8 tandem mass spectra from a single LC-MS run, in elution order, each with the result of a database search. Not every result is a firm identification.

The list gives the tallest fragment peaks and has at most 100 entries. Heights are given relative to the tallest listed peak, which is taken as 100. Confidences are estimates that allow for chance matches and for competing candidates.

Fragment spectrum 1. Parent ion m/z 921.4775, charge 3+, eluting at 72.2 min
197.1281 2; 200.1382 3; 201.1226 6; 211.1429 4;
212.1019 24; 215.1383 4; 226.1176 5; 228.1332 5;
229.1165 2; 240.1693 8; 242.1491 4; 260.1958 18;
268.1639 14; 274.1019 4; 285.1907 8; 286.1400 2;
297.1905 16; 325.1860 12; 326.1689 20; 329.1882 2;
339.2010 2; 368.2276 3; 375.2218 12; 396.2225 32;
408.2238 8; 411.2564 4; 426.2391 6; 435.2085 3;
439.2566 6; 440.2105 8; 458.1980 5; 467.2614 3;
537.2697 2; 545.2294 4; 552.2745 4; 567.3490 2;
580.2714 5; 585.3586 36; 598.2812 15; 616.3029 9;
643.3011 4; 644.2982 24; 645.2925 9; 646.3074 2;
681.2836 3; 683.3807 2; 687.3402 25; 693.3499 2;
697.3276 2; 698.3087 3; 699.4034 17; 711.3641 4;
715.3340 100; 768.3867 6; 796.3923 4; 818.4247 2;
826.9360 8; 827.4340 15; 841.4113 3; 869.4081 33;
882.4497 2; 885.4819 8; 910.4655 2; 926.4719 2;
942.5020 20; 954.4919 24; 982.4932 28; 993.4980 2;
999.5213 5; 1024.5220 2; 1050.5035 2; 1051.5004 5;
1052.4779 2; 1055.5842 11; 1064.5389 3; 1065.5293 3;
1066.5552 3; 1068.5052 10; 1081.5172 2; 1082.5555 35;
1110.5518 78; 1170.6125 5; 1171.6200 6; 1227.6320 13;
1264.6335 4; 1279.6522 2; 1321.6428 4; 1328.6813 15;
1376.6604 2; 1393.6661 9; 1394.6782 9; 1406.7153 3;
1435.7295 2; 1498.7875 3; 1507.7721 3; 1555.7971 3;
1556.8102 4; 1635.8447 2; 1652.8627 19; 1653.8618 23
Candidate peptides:
1. [+57.0215]-RDESVAPGLQPGGLTGDLGWNPLDIK [0.50]
2. RD[+57.0215]ESVAPGLQPGGLTGDLGWNPLDIK [0.10]
3. RDE[+57.0215]SVAPGLQPGGLTGDLGWNPLDIK [0.10]
Annotated peaks (first sequence): 197.1281 internal LT-H2O, 201.1226 internal DL-CO, 211.1429 internal PL, 212.1019 internal NP, 215.1383 internal LT, 226.1176 internal QP, 228.1332 internal GGL, 229.1165 internal DL, 242.1491 internal LQ, 260.1958 y2, 268.1639 internal VAP, 274.1019 internal TGD, 286.1400 internal GDL, 325.1860 internal NPL, 326.1689 internal PLD, 339.2010 internal LQP, 375.2218 y3, 396.2225 internal PGLQ, 435.2085 b8++, 439.2566 internal PLDI, 440.2105 internal NPLD, 458.1980 b3, 545.2294 b4, 567.3490 y5-H2O, 585.3586 y5, 616.3029 a5, 644.2982 b5, 687.3402 a6, 697.3276 b6-H2O, 698.3087 b6-NH3, 699.4034 y6, 715.3340 b6, 768.3867 b15++, 818.4247 y16-NH3++, 826.9360 y16++, 827.4340 y16++ isotope, 841.4113 a8, 869.4081 b8, 882.4497 y17-NH3++, 885.4819 y7, 942.5020 y8, 954.4919 a9, 982.4932 b9, 1055.5842 y9, 1082.5555 a10, 1110.5518 b10, 1170.6125 y10, 1171.6200 y10 isotope, 1227.6320 y11, 1264.6335 b12, 1321.6428 b13, 1328.6813 y12, 1498.7875 y14, 1555.7971 y15, 1556.8102 y15 isotope, 1635.8447 y16-NH3, 1652.8627 y16, 1653.8618 y16 isotope

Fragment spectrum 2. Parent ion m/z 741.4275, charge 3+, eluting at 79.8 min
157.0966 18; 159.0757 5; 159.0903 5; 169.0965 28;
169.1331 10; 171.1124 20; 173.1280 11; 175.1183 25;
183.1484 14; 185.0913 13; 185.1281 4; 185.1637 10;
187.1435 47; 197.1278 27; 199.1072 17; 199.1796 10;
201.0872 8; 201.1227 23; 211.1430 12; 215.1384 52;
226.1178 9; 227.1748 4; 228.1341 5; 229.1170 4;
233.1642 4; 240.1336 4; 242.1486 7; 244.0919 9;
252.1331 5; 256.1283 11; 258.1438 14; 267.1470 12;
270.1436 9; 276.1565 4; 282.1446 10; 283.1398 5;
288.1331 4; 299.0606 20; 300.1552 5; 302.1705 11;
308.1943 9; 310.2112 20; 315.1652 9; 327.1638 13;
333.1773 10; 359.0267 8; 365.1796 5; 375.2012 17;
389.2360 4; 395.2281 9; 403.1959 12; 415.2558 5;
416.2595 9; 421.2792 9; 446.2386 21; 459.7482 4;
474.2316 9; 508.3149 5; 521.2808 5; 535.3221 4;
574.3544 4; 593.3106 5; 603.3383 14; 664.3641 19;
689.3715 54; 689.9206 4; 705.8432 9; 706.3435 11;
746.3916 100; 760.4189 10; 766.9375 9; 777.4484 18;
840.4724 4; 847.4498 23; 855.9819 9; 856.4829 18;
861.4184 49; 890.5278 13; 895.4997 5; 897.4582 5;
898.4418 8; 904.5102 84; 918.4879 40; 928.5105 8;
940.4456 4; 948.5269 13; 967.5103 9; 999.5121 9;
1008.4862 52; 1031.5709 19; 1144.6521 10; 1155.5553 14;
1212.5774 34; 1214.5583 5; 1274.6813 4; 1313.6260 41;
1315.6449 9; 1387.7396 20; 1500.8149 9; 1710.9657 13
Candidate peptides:
1. LTISPPLLNELIASADK[+57.0215]LEK [0.55]
2. LTISPPLLNELIASADKLE[+57.0215]K [0.25]
3. LTISPPLLNELIASAD[+57.0215]KLEK [0.10]
Annotated peaks (first sequence): 187.1435 a2, 197.1278 b2-H2O, 215.1384 b2, 258.1438 y2-H2O, 276.1565 y2, 282.1446 internal SPP, 302.1705 internal TIS, 308.1943 internal PPL, 310.2112 b3-H2O, 389.2360 y3, 395.2281 internal ISPP, 415.2558 b4, 421.2792 internal PPLL, 459.7482 y8++, 535.3221 internal PPLLN, 574.3544 y4, 664.3641 internal PPLLNE, 760.4189 y6, 847.4498 y7, 855.9819 y15++, 856.4829 y15++ isotope, 895.4997 y16-H2O++, 904.5102 y16++, 918.4879 y8, 1031.5709 y9, 1144.6521 y10, 1387.7396 y12, 1500.8149 y13, 1710.9657 y15

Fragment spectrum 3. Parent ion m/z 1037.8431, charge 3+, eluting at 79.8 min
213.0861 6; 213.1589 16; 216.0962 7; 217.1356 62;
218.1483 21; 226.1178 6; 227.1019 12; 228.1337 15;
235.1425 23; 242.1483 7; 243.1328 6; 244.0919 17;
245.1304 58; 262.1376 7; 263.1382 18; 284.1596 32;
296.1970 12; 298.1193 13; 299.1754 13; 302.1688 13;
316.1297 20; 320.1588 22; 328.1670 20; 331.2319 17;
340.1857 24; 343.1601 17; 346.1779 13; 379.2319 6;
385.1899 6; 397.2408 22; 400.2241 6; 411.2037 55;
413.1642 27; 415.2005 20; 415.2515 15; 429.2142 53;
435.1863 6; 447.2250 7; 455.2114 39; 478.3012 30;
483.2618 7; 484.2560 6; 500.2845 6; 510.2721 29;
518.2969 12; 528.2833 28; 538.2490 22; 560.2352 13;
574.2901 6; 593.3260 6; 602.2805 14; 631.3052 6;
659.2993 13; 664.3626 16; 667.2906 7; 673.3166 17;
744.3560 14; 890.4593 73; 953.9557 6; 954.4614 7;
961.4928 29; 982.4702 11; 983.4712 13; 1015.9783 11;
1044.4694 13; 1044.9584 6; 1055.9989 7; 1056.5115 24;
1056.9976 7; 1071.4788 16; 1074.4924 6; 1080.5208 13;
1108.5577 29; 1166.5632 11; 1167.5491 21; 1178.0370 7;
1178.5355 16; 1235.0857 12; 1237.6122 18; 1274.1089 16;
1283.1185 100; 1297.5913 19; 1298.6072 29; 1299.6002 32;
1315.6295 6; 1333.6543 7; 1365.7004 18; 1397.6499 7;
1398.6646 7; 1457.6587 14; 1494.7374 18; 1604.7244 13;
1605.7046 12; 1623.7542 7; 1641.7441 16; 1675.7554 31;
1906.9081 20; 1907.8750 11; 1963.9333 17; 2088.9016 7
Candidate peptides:
1. LMTTVPLEDFGPWEEKEFAPEADFLAK at M+1 [0.99]
Intensity explained: 46%
Bonds covered: 18 of 26
Annotated peaks: 217.1356 a2, 218.1483 y2, 245.1304 b2, 284.1596 internal TTV-H2O, 302.1688 internal TTV, 328.1670 b3-H2O, 331.2319 y3, 340.1857 internal PLE, 346.1779 b3, 413.1642 internal PEAD, 429.2142 b4-H2O, 447.2250 b4, 455.2114 internal PLED, 478.3012 y4, 528.2833 b5-H2O, 560.2352 internal PEADF, 593.3260 y5, 602.2805 internal PLEDF, 659.2993 internal PLEDFG, 664.3626 y6, 673.3166 internal PEADFL, 890.4593 y8, 953.9557 y16++, 954.4614 y16++ isotope, 961.4928 y9, 982.4702 y17++, 1055.9989 y18++, 1108.5577 y10, 1178.0370 y20++, 1178.5355 y20++ isotope, 1237.6122 y11, 1274.1089 y22-H2O++, 1365.7004 y12, 1494.7374 y13, 1906.9081 y16, 1963.9333 y17

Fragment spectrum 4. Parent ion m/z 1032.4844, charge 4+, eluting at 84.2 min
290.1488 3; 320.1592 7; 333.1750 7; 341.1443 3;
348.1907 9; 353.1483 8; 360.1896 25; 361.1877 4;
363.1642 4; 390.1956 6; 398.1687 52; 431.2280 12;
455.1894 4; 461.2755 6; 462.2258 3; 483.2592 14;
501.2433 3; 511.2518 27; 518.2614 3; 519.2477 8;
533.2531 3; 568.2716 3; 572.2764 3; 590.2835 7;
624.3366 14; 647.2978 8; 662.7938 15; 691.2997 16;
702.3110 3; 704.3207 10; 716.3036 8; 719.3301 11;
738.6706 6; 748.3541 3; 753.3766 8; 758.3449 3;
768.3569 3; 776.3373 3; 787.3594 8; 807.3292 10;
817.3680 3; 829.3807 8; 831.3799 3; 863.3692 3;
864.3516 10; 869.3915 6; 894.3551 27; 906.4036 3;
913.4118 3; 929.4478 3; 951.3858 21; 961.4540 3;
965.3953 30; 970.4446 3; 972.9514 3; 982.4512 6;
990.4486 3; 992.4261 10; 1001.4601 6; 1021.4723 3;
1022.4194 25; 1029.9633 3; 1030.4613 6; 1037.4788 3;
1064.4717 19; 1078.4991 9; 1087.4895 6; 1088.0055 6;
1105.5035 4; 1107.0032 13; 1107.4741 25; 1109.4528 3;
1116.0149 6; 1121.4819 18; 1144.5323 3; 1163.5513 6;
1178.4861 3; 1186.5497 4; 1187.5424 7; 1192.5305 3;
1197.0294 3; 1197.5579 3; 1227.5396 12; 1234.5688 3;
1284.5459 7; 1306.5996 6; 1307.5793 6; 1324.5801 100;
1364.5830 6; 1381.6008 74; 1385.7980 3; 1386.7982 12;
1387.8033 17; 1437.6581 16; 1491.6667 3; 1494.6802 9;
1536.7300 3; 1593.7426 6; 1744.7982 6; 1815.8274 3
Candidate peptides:
1. YAYIIENDGFTEKAEAE[+57.0215]GATFAAAVLPYVASC[+57.0215]NAEDAK [0.30]
2. YAYIIENDGFTEKAEAEGATFAAAVLPYVASC[+57.0215]NAE[+57.0215]DAK [0.15]
3. YAYIIENDGFTEKAEAEGATFAAAVLPYVASC[+57.0215]NAED[+57.0215]AK [0.15]
4. YAYIIENDGFTE[+57.0215]KAEAEGATFAAAVLPYVASC[+57.0215]NAEDAK [0.05]
Annotated peaks (first sequence): 290.1488 internal FAA, 320.1592 internal ATF, 333.1750 y3, 348.1907 internal AYI, 360.1896 internal PYV, 361.1877 internal FAAA, 398.1687 b3, 431.2280 internal PYVA, 461.2755 internal AYII, 462.2258 y4, 483.2592 a4, 511.2518 b4, 518.2614 internal PYVAS, 533.2531 y5, 624.3366 b5, 647.2978 y6, 662.7938 y12++, 719.3301 y13++, 753.3766 b6, 807.3292 y7, 831.3799 y16-NH3++, 894.3551 y8, 965.3953 y9, 982.4512 b8, 1001.4601 b17++, 1021.4723 b9-H2O, 1029.9633 b18++, 1030.4613 b18++ isotope, 1064.4717 y10, 1087.4895 y31+++, 1107.0032 b20-H2O++, 1116.0149 b20++, 1186.5497 b10, 1227.5396 y11, 1324.5801 y12, 1437.6581 y13, 1536.7300 y14, 1744.7982 b15, 1815.8274 b16

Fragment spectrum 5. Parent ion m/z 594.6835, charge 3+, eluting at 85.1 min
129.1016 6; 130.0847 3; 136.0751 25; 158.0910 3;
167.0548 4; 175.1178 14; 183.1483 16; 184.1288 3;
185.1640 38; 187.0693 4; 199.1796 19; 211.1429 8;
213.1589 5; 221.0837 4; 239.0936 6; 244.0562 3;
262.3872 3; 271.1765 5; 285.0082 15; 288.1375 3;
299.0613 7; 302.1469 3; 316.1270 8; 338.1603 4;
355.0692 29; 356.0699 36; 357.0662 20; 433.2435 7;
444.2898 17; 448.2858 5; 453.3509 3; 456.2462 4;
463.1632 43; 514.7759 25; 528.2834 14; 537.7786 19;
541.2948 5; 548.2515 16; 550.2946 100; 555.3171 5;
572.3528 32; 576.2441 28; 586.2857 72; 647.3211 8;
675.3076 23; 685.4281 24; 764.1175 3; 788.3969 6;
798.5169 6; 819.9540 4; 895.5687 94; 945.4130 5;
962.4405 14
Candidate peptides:
1. IVPW[+31.9898]M[+15.9949]IVPLIQGVLR [0.85]
Intensity explained: 42%
Bonds covered: 10 of 14
Annotated peaks: 158.0910 y1-NH3, 175.1178 y1, 185.1640 a2, 213.1589 b2, 271.1765 y2-NH3, 444.2898 y4, 448.2858 y8++, 463.1632 internal PW[+31.9898]M[+15.9949], 528.2834 b4, 555.3171 y5-NH3, 572.3528 y5, 576.2441 internal PW[+31.9898]M[+15.9949]I, 647.3211 a5, 675.3076 b5, 685.4281 y6, 788.3969 b6, 798.5169 y7, 895.5687 y8

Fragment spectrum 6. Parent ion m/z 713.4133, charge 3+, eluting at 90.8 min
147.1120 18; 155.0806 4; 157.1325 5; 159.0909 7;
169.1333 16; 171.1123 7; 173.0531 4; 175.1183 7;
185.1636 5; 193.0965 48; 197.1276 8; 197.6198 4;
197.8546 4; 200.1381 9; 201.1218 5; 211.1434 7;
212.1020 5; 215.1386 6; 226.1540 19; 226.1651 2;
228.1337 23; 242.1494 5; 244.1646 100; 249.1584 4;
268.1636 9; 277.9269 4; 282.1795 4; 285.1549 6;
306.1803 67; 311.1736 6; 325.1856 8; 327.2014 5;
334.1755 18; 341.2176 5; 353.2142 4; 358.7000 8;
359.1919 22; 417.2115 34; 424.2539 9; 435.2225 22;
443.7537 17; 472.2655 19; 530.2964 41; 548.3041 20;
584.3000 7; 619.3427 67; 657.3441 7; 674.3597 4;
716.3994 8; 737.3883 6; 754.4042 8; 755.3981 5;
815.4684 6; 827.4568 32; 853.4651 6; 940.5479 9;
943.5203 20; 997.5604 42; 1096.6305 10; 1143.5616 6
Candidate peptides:
1. [+57.0215]-YITLAPVAGVVGLGLNLADPK [0.75]
Annotated peaks: 147.1120 y1, 169.1333 internal PV-CO, 171.1123 internal VA, 193.0965 a1, 197.1276 internal PV, 200.1381 internal LN-CO, 215.1386 internal IT, 226.1540 y2-H2O, 228.1337 internal LN, 244.1646 y2, 268.1636 internal APV, 282.1795 internal LAP, 285.1549 internal GLN, 306.1803 a2, 325.1856 internal PVAG, 327.2014 internal VAGV, 334.1755 b2, 341.2176 internal LNL, 359.1919 y3, 417.2115 b3-H2O, 424.2539 internal PVAGV, 435.2225 b3, 530.2964 b4-H2O, 548.3041 b4, 619.3427 b5, 657.3441 y6, 716.3994 b6, 815.4684 b7, 827.4568 y8, 940.5479 y9, 943.5203 b9, 997.5604 y10, 1096.6305 y11

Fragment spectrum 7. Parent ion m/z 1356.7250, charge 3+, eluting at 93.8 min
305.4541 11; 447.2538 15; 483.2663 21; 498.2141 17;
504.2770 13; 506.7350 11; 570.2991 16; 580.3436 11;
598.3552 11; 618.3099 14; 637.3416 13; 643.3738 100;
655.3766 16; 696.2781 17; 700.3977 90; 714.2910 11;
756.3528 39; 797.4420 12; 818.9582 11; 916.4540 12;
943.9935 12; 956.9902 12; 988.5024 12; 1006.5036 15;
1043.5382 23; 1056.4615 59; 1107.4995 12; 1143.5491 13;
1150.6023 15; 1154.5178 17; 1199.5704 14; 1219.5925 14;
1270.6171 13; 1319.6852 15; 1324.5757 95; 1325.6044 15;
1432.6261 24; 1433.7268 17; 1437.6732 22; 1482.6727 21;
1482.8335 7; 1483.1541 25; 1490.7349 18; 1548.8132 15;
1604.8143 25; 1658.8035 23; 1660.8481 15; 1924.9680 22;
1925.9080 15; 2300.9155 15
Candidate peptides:
1. EVLKQPQNSPLSVAQQVALIYTGINGYLDD[+57.0215]LPVSNVK [0.20]
2. EVLKQPQNSPLSVAQQVALIYTGINGYLD[+57.0215]DLPVSNVK [0.15]
Annotated peaks (first sequence): 447.2538 y4, 570.2991 y10-NH3++, 580.3436 b5-H2O, 598.3552 b5, 643.3738 y6, 1043.5382 y9, 1319.6852 y11, 1490.7349 y13, 1660.8481 y15, 1924.9680 y17

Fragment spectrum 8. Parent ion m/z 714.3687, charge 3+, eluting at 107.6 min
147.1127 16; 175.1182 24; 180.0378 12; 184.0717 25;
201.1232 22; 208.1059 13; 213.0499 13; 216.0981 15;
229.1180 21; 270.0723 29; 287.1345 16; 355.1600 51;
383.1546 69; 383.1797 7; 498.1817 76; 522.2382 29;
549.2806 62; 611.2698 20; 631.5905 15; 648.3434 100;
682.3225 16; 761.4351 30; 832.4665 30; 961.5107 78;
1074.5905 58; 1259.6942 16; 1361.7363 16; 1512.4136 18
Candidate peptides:
1. DN[-17.0265]GIDLAVTNAIEAIVTC[+57.0215]LR [0.70]
Annotated peaks: 175.1182 y1, 201.1232 internal VT, 213.0499 b2, 216.0981 internal TN, 229.1180 internal ID, 270.0723 b3, 287.1345 internal TNA, 355.1600 a4, 383.1546 b4, 498.1817 b5, 549.2806 y4, 611.2698 b6, 648.3434 y5, 761.4351 y6, 832.4665 y7, 961.5107 y8, 1074.5905 y9

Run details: In terms of species, the sample is from Phaeodactylum tricornutum. Experimental condition: material: cells. The proteins were cleaved with trypsin. The instrument in this experiment was Q Exactive Plus.